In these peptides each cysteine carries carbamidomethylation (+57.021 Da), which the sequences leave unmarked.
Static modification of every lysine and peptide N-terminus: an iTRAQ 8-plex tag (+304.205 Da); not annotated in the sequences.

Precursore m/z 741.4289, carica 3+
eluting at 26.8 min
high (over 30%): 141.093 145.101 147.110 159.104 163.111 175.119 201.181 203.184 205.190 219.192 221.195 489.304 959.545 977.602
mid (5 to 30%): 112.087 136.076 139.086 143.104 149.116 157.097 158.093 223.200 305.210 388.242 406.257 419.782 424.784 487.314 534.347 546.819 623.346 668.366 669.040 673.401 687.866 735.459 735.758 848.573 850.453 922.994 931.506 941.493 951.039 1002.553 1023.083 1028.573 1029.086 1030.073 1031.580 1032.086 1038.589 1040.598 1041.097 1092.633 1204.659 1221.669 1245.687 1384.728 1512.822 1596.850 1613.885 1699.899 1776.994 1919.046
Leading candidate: TKYEDEIQKR (confidence 0.99)
Mods: only the fixed ones
Elemental formula: C77[13C]21H164N25[15N]3O29
Error: -8.4 ppm
Explained intensity: 26%
Backbone bonds with an ion: 7 of 9
Peak annotations:
175.119 y1 +R
848.573 y4 +IQK
424.784 y4++
977.602 y5 +E
489.304 y5++
1092.633 y6 +D
546.819 y6++
1221.669 y7 +E
1384.728 y8 +Y
406.257 b1 +T
419.782 b2++ +K
1245.687 b5 +YED
623.346 b5++
687.866 b6++ +E
158.093 y1-NH3
1204.659 y7-NH3
735.758 prec-NH3+++
112.087 imm. R-NH3
136.076 imm. Y
305.210 intact tag

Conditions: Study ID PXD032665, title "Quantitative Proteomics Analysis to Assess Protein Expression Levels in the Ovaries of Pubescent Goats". The biological source of the sample is Capra hircus. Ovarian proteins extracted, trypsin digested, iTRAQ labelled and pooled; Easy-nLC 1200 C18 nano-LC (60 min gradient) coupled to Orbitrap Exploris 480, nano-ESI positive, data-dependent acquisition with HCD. Experimental condition: strain: Anhui white goat; material: ovary; itraq mix: prepubertal and pubertal ovaries. Digestion protease: trypsin.